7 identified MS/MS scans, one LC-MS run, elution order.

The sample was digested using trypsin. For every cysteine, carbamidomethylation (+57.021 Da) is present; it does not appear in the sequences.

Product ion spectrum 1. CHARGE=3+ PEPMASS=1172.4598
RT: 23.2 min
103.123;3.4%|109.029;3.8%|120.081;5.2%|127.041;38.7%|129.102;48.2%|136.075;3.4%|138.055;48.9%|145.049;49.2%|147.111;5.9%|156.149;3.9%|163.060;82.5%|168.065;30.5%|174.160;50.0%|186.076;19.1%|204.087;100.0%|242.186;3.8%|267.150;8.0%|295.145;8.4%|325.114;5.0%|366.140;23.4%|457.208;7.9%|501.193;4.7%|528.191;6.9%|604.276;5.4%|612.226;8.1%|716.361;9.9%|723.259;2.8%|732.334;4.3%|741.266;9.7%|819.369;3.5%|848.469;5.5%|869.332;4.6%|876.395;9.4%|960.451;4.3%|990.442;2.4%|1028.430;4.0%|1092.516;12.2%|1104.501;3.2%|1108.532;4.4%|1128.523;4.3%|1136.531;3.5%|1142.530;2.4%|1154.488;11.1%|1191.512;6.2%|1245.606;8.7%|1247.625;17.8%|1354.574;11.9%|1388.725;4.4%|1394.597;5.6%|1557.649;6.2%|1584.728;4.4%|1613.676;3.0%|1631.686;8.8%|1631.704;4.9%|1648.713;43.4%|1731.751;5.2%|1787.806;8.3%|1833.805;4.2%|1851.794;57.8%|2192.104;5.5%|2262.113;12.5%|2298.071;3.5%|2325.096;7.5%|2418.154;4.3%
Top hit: FFYSNN[+1864.6342]GSQFYM[+15.9949]K isolated at M+2
How sure: good
Modifications: an N-glycan of composition HexNAc2Hex9 on N6 and oxidation on M12
Fragment matches: oxonium HexNAc = 204.087 | Y1 = 1851.794 | oxonium HexNAc fragment = 138.055 | y1-H2O = 129.102 | Y0 = 1648.713 | oxonium HexNAc-2H2O = 168.065 | oxonium HexHexNAc = 366.140 | oxonium HexNAc-H2O = 186.076 | y11 = 1354.574 | y7 = 876.395 | b2 = 295.145 | a2 = 267.150 | y3 = 457.208 | oxonium Hex2HexNAc = 528.191 | y10 = 1191.512 | y1 = 147.111 | y4 = 604.276 | immonium F = 120.081 | y5 = 732.334 | b9-NH3 = 1028.430 | y6 = 819.369 | immonium Y = 136.075 | y8 = 990.442

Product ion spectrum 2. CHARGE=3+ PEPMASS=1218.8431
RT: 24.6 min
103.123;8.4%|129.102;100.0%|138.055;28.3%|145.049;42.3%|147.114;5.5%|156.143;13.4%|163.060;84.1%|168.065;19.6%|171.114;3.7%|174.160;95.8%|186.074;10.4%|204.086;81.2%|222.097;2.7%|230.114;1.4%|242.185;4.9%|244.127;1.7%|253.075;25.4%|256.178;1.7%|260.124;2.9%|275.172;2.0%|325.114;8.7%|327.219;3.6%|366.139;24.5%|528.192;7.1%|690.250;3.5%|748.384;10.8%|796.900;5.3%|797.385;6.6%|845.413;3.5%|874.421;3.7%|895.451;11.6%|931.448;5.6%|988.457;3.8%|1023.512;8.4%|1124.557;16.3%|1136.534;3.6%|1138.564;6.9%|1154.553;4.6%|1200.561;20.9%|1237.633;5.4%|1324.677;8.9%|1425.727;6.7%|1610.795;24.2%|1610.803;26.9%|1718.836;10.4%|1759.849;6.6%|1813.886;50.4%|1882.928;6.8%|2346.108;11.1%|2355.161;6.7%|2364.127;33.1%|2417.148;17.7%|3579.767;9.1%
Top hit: NATSLTQFSADSLQK carrying about 2044 Da of N-glycan of unsettled composition
How sure: good
Fragment matches: y1-H2O = 129.102 | oxonium HexNAc = 204.086 | Y1 = 1813.886 | oxonium HexNAc fragment = 138.055 | Y0 = 1610.803 | oxonium HexHexNAc = 366.139 | oxonium HexNAc-2H2O = 168.065 | y10 = 1124.557 | y8 = 895.451 | y7 = 748.384 | oxonium HexNAc-H2O = 186.074 | y12 = 1324.677 | y9 = 1023.512 | oxonium Hex2HexNAc = 528.192 | y13 = 1425.727 | y1 = 147.114 | y11 = 1237.633 | b11 = 1136.534 | b8-H2O = 845.413 | internal-ATS = 260.124 | y2 = 275.172

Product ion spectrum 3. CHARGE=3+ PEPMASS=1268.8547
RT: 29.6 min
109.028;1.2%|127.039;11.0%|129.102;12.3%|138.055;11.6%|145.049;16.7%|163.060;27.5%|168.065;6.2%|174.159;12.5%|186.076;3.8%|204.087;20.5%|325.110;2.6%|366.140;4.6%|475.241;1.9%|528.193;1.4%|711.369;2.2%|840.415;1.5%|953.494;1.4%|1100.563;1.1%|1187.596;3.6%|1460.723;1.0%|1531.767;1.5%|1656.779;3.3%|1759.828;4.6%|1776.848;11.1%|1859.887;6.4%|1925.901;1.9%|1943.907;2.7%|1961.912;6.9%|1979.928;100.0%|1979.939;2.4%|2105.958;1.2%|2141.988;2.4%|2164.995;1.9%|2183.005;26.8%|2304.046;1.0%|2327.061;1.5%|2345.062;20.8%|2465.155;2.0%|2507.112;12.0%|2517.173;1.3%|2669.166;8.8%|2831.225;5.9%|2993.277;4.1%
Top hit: M[+15.9949]N[+2010.6921]ASSVSFLEHVYHR isolated at M+1
How sure: good
Modifications: oxidation on M1 and an N-glycan of composition HexNAc2Hex9Fuc1 on N2
Fragment matches: Y2+Fuc = 2345.062 | oxonium HexNAc = 204.087 | oxonium HexNAc fragment = 138.055 | oxonium HexNAc-2H2O = 168.065 | oxonium HexHexNAc = 366.140 | oxonium HexNAc-H2O = 186.076 | y9 = 1187.596 | Y1+Fuc = 2141.988 | y5 = 711.369 | y3 = 475.241 | y6 = 840.415 | y13 = 1531.767 | oxonium Hex2HexNAc = 528.193 | y7 = 953.494 | y8 = 1100.563 | y12 = 1460.723

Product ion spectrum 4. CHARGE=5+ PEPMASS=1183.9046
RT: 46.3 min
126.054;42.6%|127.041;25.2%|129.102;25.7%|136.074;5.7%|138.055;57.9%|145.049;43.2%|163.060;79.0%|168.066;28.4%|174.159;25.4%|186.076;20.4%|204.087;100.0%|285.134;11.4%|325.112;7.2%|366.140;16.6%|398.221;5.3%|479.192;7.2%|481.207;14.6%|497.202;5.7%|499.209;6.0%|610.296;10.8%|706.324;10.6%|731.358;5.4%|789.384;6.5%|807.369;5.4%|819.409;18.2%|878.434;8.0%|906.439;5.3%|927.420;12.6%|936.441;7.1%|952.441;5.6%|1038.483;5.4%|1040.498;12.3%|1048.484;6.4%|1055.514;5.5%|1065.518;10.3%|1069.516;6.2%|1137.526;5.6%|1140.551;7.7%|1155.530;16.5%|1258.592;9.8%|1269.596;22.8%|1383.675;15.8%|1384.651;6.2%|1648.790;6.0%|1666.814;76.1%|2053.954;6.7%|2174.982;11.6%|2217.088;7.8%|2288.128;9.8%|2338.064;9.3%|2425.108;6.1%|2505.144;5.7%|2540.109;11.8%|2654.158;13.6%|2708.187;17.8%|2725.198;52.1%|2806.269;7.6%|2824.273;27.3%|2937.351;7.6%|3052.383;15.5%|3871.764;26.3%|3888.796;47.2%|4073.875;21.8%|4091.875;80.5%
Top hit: GPSQAQHISYSLDGGYTFQHYSDNAVLDIN[+2026.6870]SSNFR
How sure: good
Modifications: an N-glycan of composition HexNAc2Hex10 on N30
Fragment matches: oxonium HexNAc = 204.087 | Y1 = 4091.875 | oxonium HexNAc fragment = 138.055 | b25 = 2725.198 | Y0 = 3888.796 | oxonium HexNAc-2H2O = 168.066 | b26 = 2824.273 | oxonium HexNAc-H2O = 186.076 | b8 = 819.409 | b25-NH3 = 2708.187 | oxonium HexHexNAc = 366.140 | Y4 4+ = 1155.530 | b28 = 3052.383 | b24 = 2654.158 | b23 = 2540.109 | b20 = 2174.982 | y5 = 610.296 | b7 = 706.324 | y9 = 1065.518 | b21 = 2338.064 | b26-H2O = 2806.269 | b27 = 2937.351 | b13 = 1384.651 | b10 = 1069.516 | b22 = 2425.108 | y22 = 2505.144 | immonium Y = 136.074 | y8 = 952.441 | b9 = 906.439

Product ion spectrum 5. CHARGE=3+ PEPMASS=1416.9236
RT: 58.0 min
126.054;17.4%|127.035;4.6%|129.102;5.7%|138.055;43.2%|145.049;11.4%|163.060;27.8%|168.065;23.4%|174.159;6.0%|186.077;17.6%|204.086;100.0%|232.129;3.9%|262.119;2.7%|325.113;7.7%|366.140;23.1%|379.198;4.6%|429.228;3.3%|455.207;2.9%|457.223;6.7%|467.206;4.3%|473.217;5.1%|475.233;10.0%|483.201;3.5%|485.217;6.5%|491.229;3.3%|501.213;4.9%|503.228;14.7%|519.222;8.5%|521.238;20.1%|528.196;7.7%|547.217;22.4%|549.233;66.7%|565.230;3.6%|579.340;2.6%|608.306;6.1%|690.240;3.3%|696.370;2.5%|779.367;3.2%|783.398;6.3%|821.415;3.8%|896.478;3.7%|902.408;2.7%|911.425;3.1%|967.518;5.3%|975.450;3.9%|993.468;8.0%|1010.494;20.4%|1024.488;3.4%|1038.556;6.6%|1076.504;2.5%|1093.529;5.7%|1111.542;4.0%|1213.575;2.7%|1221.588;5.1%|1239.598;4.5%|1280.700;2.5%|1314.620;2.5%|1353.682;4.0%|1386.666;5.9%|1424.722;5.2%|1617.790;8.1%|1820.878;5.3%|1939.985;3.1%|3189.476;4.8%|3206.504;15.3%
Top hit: AYTINSFNVTQFNV with an N-glycan of about 2629 Da, composition not settled, taking the precursor as the M+2 isotope peak
How sure: good
Fragment matches: oxonium HexNAc = 204.086 | oxonium HexNAc fragment = 138.055 | oxonium HexNAc-2H2O = 168.065 | oxonium HexHexNAc = 366.140 | b9 = 1010.494 | oxonium HexNAc-H2O = 186.077 | Y0 = 1617.790 | b9-NH3 = 993.468 | oxonium Hex2HexNAc = 528.196 | y5 = 608.306 | b12 = 1386.666 | b10-H2O = 1093.529 | Y1 = 1820.878 | b11-H2O = 1221.588 | y3 = 379.198 | b11 = 1239.598 | b10 = 1111.542 | y2 = 232.129 | y7 = 821.415 | b7-H2O = 779.367 | b8 = 911.425 | internal-FN = 262.119

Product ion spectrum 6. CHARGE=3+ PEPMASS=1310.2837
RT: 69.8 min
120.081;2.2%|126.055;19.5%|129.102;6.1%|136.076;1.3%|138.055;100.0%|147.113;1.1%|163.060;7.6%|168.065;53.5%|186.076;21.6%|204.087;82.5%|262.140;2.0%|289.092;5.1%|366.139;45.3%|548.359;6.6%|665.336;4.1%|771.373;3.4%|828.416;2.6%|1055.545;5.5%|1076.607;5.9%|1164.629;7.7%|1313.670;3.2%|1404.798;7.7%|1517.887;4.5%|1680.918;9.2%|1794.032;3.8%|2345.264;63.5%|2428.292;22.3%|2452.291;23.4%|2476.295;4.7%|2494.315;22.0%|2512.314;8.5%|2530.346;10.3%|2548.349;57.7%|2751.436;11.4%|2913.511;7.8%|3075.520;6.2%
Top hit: N[+1581.5551]QTHAIYINTLSLVNDFIIR isolated at M+2
How sure: good
Modifications: an N-glycan of composition HexNAc3Hex6 on N1
Fragment matches: oxonium HexNAc fragment = 138.055 | oxonium HexNAc = 204.087 | Y0 = 2345.264 | Y1 = 2548.349 | oxonium HexNAc-2H2O = 168.065 | oxonium HexHexNAc = 366.139 | oxonium HexNAc-H2O = 186.076 | Y2 = 2751.436 | y14 = 1680.918 | Y3 = 2913.511 | y12 = 1404.798 | y4 = 548.359 | Y4 = 3075.520 | y9 = 1076.607 | b9 = 1055.545 | y13 = 1517.887 | b6 = 665.336 | y15 = 1794.032 | b7 = 828.416 | immonium F = 120.081 | immonium Y = 136.076

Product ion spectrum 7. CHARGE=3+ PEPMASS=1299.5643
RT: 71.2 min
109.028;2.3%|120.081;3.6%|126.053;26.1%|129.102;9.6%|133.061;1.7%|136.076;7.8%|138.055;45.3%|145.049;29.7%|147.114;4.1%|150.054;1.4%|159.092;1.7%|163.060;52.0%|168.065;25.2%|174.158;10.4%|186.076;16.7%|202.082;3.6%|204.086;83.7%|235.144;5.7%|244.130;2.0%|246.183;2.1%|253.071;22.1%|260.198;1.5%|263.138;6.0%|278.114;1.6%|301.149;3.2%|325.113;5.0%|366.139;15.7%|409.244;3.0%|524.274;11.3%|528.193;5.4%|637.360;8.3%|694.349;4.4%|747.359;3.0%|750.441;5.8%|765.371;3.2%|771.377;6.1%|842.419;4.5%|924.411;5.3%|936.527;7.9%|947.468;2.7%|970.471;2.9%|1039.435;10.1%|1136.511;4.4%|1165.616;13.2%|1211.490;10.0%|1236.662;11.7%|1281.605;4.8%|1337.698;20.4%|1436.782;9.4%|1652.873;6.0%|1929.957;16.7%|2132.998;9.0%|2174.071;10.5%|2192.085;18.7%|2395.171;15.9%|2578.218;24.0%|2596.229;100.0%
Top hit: YVYN[+1702.5813]DTVTATQWLIDYVK isolated at M+2
How sure: good
Modifications: an N-glycan of composition HexNAc2Hex8 on N4
Fragment matches: oxonium HexNAc = 204.086 | oxonium HexNAc fragment = 138.055 | oxonium HexNAc-2H2O = 168.065 | y11 = 1337.698 | Y0 = 2192.085 | oxonium HexNAc-H2O = 186.076 | y16 = 1929.957 | Y1 = 2395.171 | oxonium HexHexNAc = 366.139 | y9 = 1165.616 | y10 = 1236.662 | y4 = 524.274 | y1-H2O = 129.102 | y12 = 1436.782 | y5 = 637.360 | y7 = 936.527 | immonium Y = 136.076 | b2 = 263.138 | y14 = 1652.873 | y6 = 750.441 | a2 = 235.144 | oxonium Hex2HexNAc = 528.193 | y1 = 147.114 | internal-ATQ = 301.149 | y3 = 409.244 | y2 = 246.183 | immonium W = 159.092 | internal-YN = 278.114